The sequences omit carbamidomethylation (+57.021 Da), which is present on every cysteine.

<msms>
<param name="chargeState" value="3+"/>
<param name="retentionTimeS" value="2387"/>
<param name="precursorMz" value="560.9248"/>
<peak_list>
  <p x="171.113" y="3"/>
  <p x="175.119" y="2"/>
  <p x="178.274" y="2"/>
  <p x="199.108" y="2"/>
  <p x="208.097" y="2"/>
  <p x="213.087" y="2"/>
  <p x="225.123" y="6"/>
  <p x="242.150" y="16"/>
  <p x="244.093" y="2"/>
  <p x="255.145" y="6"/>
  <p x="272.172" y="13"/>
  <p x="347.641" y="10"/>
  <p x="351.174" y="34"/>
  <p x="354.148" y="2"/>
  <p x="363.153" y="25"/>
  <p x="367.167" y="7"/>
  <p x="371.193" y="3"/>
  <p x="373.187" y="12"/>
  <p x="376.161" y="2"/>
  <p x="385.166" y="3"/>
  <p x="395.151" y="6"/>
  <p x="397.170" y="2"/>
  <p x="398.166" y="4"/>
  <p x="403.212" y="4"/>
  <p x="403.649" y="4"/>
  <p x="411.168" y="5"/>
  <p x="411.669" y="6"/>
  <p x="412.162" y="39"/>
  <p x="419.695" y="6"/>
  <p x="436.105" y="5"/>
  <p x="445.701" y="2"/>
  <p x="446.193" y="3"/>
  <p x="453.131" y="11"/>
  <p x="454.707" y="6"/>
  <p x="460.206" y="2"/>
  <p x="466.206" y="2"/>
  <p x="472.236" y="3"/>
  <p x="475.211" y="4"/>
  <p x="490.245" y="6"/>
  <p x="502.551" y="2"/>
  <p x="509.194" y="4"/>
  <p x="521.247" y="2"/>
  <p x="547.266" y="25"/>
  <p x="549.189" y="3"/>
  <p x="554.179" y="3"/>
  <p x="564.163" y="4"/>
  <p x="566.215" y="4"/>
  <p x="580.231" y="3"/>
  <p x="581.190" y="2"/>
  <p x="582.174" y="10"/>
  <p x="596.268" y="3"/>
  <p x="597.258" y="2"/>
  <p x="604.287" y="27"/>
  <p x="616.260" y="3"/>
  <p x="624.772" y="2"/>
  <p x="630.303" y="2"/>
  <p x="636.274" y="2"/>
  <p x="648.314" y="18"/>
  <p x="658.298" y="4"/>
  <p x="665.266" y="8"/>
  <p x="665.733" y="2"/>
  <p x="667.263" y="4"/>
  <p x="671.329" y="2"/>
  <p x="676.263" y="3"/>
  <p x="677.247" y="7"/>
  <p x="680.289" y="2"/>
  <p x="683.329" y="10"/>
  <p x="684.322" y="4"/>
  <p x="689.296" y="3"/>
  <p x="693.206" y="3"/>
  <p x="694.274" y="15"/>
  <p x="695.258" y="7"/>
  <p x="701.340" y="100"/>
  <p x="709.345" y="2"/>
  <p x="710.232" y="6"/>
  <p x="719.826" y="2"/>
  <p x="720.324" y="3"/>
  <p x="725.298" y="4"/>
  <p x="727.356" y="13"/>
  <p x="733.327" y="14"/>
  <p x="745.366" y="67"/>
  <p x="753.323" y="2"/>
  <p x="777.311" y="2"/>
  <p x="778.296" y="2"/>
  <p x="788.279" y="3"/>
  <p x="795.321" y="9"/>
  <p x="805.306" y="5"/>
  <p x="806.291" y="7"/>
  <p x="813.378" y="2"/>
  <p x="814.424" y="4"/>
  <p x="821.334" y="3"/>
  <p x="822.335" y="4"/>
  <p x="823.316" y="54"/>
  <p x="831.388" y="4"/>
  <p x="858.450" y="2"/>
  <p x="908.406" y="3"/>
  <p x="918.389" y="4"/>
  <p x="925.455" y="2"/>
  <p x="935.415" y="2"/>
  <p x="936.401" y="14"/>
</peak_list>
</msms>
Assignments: 175.12 [y1]; 225.12 [b2-17]; 242.15 [b2]; 255.15 [y2-17]; 272.17 [y2]; 373.19 [y7^2+]; 395.15 [b3]; 403.21 [y3]; 453.13 [int(E[Cation:Al]NAN)]; 472.24 [y4-18]; 490.25 [y4]; 509.19 [b4]; 547.27 [y5]; 580.23 [b5]; 630.30 [y6-18]; 648.31 [y6]; 676.26 [b6-18]; 677.25 [b6-17]; 694.27 [b6]; 727.36 [y7-18]; 745.37 [y7]; 795.32 [a7]; 805.31 [b7-18]; 806.29 [b7-17]; 823.32 [b7]; 858.45 [y8]; 908.41 [a8]; 918.39 [b8-18]; 936.40 [b8]
Best candidate: IQENANEIPTGSMPR plus an aluminium ion in place of three protons (+23.958 Da), site not determined
Confidence: high
Protein: DNA replication licensing factor MCM6 (MCM6, P53091)
Location: 361-375
Measured neutral mass: 1679.753 Da

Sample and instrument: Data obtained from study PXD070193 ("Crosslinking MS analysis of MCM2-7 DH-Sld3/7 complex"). Source species: Saccharomyces cerevisiae. For digestion, trypsin was used. Measurements were performed with Orbitrap Fusion Lumos as the instrument.